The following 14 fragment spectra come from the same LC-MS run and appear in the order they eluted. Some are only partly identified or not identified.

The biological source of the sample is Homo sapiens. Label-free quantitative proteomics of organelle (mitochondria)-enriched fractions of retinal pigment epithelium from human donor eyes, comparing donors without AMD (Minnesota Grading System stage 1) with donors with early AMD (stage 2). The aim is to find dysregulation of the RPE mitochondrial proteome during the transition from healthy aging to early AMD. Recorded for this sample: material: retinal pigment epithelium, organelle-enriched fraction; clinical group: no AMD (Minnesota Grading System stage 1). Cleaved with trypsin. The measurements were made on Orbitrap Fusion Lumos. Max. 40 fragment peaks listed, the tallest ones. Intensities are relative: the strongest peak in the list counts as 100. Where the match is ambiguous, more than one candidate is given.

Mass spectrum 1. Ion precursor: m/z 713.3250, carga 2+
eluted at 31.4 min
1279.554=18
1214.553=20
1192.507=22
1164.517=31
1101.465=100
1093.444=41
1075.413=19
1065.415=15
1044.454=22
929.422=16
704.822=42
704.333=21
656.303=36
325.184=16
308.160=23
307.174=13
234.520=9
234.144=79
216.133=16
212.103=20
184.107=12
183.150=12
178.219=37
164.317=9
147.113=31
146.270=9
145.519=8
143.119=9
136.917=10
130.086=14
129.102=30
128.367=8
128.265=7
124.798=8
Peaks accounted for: 1101.465: y11; 234.144: y2; 704.822: precursor-NH3(2+); 1093.444: b11; 656.303: y13(2+); 1164.517: a12; 147.113: y1; 129.102: y1-H2O; 308.160: b3-NH3; 1044.454: y10; 1192.507: b12; 704.333: precursor-H2O(2+); 1214.553: y12; 212.103: b2; 1075.413: b11-H2O; 1279.554: b13; 929.422: y9; 325.184: b3; 216.133: y2-H2O; 130.086: y1-NH3; 307.174: b3-H2O; 184.107: a2
Interpretation: NPLGDDEASATVSK plus a sodium ion in place of a proton (+21.982 Da), site not determined
Probability correct: 90%
Close rivals: none

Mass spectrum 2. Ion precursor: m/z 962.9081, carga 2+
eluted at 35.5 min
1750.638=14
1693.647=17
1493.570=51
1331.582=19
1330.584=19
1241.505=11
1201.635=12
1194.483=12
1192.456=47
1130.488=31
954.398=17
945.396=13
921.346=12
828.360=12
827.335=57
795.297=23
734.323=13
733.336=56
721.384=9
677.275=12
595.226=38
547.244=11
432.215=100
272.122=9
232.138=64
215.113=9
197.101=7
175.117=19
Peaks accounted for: 432.215: y4; 232.138: y2; 827.335: y17(2+); 733.336: y7; 1493.570: b16; 1192.456: b13; 595.226: b6; 1130.488: y12; 795.297: b8; 1331.582: y14 M+1; 1330.584: y14; 175.117: y1; 1693.647: b18; 954.398: precursor-NH3(2+); 1241.505: y13-H2O; 547.244: y5; 215.113: y2-NH3; 272.122: b3
Interpretation: VGDSVDAEGPAGDSVDAEGR plus a sodium ion in place of a proton (+21.982 Da), site not determined
Probability correct: 40%
Close rivals: none

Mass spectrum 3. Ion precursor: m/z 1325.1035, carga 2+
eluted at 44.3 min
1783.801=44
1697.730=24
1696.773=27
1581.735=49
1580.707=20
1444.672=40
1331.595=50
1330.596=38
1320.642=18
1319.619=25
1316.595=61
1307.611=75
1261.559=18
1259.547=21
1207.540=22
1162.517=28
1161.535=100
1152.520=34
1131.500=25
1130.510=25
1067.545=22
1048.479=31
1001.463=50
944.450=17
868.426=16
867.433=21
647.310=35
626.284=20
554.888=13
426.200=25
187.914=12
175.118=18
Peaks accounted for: 1316.595: precursor-NH3(2+); 1331.595: y14 M+1; 1001.463: y11; 1330.596: y14; 647.310: y7; 1152.520: y23-NH3(2+); 426.200: b5; 1130.510: y12; 1319.619: b13; 1259.547: y13; 867.433: b9; 626.284: b7; 1580.707: y16; 175.118: y1; 944.450: y10
Interpretation: GAAEPEAQLSN(+0.98)HLAEEGPAEGSGEAAR
Probability correct: 35%
Close rivals: none

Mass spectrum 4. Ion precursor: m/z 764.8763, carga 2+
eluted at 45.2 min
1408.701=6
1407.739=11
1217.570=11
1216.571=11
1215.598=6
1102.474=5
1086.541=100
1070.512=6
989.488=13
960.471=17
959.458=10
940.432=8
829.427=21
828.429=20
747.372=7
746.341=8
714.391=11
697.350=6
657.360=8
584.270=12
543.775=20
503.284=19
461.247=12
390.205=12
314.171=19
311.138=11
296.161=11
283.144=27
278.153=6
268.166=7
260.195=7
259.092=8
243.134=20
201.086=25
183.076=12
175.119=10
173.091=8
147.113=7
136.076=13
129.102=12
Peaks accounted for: 1086.541: y10; 201.086: b2; 543.775: y10(2+); 243.134: int LE; 503.284: y4; 314.171: b3; 989.488: y9; 183.076: b2-H2O; 129.102: y1-H2O; 584.270: int PSGENV; 296.161: b3-H2O; 173.091: a2; 147.113: y1
Interpretation: EALEPSGENVIQN(+0.98)K
Probability correct: 85%
Close rivals: EALEPSGENVIQ(+0.98)NK, probability 10%

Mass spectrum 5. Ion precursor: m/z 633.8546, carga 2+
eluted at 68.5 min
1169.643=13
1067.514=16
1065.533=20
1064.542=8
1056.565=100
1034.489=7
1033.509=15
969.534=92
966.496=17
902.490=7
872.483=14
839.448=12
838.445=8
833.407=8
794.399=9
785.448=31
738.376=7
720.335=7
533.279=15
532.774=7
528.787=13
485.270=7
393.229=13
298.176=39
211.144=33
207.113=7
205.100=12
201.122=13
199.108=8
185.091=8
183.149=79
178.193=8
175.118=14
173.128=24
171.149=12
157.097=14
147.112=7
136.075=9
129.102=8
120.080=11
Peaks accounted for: 1056.565: y10; 969.534: y9; 183.149: a2; 298.176: b3; 211.144: b2; 785.448: y7; 173.128: int IS-CO; 157.097: int SP-CO; 175.118: y1; 872.483: y8; 528.787: y10(2+); 201.122: int IS; 1169.643: y11; 393.229: y7(2+); 185.091: int SP; 485.270: y9(2+)
Interpretation: PISPSPSAILER
Probability correct: 99%
Close rivals: none

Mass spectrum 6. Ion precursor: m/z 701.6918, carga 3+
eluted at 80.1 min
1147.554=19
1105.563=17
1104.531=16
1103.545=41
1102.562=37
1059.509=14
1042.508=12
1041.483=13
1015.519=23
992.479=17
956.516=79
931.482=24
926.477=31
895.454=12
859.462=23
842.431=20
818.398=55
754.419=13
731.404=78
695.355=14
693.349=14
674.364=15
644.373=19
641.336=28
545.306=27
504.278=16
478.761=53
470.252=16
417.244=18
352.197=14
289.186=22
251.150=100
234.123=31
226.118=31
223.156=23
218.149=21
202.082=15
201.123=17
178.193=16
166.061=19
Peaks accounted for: 251.150: b2; 956.516: y9; 731.404: y7; 818.398: b7; 478.761: y9(2+); 226.118: int PQ; 545.306: y5; 931.482: b8; 859.462: y8; 223.156: a2; 289.186: y3; 218.149: y2; 842.431: y8-NH3; 644.373: y6; 1147.554: b10; 417.244: y4; 201.123: y2-NH3; 470.252: y9-NH3(2+); 352.197: b3
Interpretation: LHTTLLDITDPQSVQQAAK with an aluminium ion in place of three protons (+23.958 Da) (unlocalised)
Probability correct: 90%
Close rivals: none

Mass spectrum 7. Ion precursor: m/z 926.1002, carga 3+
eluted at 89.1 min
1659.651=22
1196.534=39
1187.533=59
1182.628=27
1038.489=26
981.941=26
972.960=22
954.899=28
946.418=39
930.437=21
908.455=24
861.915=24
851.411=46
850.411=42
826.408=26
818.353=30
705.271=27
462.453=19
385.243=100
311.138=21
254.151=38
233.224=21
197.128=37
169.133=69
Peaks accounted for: 385.243: y4; 169.133: int PV-CO; 1187.533: b22-H2O(2+); 946.418: b8; 1196.534: b22(2+); 254.151: int PVG; 197.128: int PV; 818.353: b7; 705.271: b6; 1038.489: b19(2+); 981.941: b18(2+)
Interpretation: ESGYMHIQC(+57.02)TKPDTVGSALNDSPVGL
Probability correct: 60%
Close rivals: none

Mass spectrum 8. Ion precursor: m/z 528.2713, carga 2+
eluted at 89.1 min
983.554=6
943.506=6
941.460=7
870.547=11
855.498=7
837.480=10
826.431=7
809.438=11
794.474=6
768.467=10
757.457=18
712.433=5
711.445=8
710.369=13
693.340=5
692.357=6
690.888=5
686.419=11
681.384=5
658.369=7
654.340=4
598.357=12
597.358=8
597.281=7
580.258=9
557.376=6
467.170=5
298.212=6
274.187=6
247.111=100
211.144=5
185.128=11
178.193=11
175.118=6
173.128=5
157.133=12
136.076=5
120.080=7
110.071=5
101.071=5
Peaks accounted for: 247.111: y2; 710.369: b6; 809.438: b7; 580.258: b5-NH3; 597.281: b5; 692.357: b6-H2O; 101.071: a1; 467.170: b4-NH3; 110.071: Imm-H; 693.340: b6-NH3
Interpretation: QHSMILVPM
Probability correct: 65%
Close rivals: none

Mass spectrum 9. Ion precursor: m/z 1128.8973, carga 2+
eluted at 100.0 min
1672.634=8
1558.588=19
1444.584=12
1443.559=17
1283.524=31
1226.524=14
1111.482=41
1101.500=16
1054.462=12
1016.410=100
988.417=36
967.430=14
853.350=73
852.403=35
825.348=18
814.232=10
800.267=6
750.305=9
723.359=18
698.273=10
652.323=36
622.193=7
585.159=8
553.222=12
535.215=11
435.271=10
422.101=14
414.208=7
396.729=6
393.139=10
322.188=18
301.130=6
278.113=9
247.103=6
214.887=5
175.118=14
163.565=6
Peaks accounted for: 1111.482: y10; 652.323: y5; 852.403: y7; 1283.524: y12; 1558.588: y14; 322.188: y2; 723.359: y6; 1443.559: y13; 422.101: b3; 967.430: y8; 175.118: y1; 1054.462: y9; 435.271: y3; 814.232: b6; 393.139: int YND; 278.113: int YN; 585.159: b4; 1672.634: y15
Interpretation: C(+39.99)DYYNDC(+57.02)GDGSDEAGC(+57.02)LFR
Probability correct: 70%
Close rivals: none

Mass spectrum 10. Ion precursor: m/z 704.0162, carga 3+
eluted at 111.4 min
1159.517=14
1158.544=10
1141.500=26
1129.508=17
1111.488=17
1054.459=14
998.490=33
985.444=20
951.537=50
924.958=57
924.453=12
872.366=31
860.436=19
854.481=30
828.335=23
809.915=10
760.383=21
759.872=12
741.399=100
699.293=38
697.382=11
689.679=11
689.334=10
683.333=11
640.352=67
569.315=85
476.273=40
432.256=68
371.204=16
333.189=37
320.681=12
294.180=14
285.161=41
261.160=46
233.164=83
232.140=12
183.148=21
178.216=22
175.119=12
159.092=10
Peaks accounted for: 741.399: y7; 569.315: y5; 233.164: a2; 432.256: y4; 640.352: y6; 951.537: y9; 261.160: b2; 285.161: y5(2+); 476.273: y9(2+); 333.189: y3; 872.366: b7; 854.481: y8; 1141.500: b10-H2O; 985.444: b8; 371.204: y7(2+); 1159.517: b10; 1054.459: b9-H2O; 232.140: y2; 320.681: y6(2+); 175.119: y1
Interpretation: LFETVEELSSPLTAHVTGR with an aluminium ion in place of three protons (+23.958 Da); the site is not settled
Probability correct: 90%
Close rivals: none

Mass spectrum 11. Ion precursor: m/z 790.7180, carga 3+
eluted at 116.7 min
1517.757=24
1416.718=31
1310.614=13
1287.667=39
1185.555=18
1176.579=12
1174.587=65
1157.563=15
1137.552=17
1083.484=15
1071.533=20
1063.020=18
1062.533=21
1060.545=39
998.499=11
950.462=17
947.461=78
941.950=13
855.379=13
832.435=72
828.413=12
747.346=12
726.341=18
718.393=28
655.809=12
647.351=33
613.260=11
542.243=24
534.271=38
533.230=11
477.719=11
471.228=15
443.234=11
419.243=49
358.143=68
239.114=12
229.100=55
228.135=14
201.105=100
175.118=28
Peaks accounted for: 201.105: a2; 947.461: y8; 832.435: y7; 358.143: b3; 1174.587: y10; 229.100: b2; 419.243: y3; 1287.667: y11; 1060.545: y9; 534.271: y4; 647.351: y5; 1416.718: y12; 175.118: y1; 718.393: y6; 542.243: b10(2+); 1517.757: y13; 1062.533: y19-H2O(2+); 1071.533: y19(2+); 1063.020: y19-NH3(2+); 950.462: y17(2+); 1157.563: y10-NH3; 1083.484: b10; 471.228: b4; 228.135: int IN; 941.950: y17-NH3(2+); 1310.614: b12; 239.114: int TH; 655.809: b12(2+); 443.234: a4; 477.719: b9(2+); 533.230: b10-H2O(2+); 998.499: y18-NH3(2+)
Interpretation: PMEISGTHTEINLDNAIDMIR
Probability correct: 99%
Close rivals: none

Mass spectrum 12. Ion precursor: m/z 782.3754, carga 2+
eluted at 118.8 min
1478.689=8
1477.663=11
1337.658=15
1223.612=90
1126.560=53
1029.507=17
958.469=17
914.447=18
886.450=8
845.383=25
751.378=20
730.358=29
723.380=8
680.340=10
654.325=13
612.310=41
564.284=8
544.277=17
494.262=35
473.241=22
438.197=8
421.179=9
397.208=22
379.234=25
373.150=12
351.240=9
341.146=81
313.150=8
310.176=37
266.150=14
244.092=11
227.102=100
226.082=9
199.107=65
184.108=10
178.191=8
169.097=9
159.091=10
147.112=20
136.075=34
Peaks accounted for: 227.102: b2; 1223.612: y10; 341.146: b3; 199.107: a2; 1126.560: y9; 612.310: y10(2+); 310.176: y2; 494.262: int PPAID; 136.075: Imm-Y; 730.358: y5; 379.234: int PPAI; 845.383: y6; 473.241: y3; 397.208: int PAID; 147.112: y1; 544.277: y4; 958.469: y7; 1029.507: y8; 1337.658: y11; 266.150: int PPA; 654.325: int PAIDWA; 373.150: int DWA; 244.092: int EN; 159.091: Imm-W; 680.340: int PPAIDW; 169.097: int PA; 226.082: int EN-H2O; 313.150: a3; 438.197: b4
Interpretation: PENPPAIDWAYYK
Probability correct: 99%
Close rivals: none

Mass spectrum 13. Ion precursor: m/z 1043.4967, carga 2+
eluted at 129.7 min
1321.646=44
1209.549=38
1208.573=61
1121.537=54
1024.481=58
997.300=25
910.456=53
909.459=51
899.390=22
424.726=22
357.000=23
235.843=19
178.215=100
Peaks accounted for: 1208.573: y10; 1024.481: y8; 1121.537: y9; 910.456: y7 M+1; 909.459: y7; 1321.646: y11
Interpretation: SNFDSTLISPN(+0.98)SVFSQWR
Probability correct: 90%
Close rivals: none

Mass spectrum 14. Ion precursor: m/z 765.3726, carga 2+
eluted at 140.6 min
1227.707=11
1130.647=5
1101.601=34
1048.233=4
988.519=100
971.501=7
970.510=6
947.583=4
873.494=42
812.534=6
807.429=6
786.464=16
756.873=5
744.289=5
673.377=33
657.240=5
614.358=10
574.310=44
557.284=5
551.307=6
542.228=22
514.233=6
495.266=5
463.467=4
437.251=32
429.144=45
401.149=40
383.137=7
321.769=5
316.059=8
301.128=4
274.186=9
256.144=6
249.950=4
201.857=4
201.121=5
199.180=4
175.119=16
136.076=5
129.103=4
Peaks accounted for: 988.519: y8; 429.144: b4; 574.310: y4; 873.494: y7; 401.149: a4; 1101.601: y9; 673.377: y5; 437.251: y3; 542.228: b5; 175.119: y1; 786.464: y6; 274.186: y2; 316.059: b3; 971.501: y8-NH3; 970.510: y8-H2O; 514.233: a5; 551.307: y9(2+); 136.076: Imm-Y; 744.289: b7; 557.284: y4-NH3; 201.121: int SL; 301.128: int HY
Interpretation: C(+39.99)DGLIDSLVHYVR
Probability correct: 70%
Close rivals: none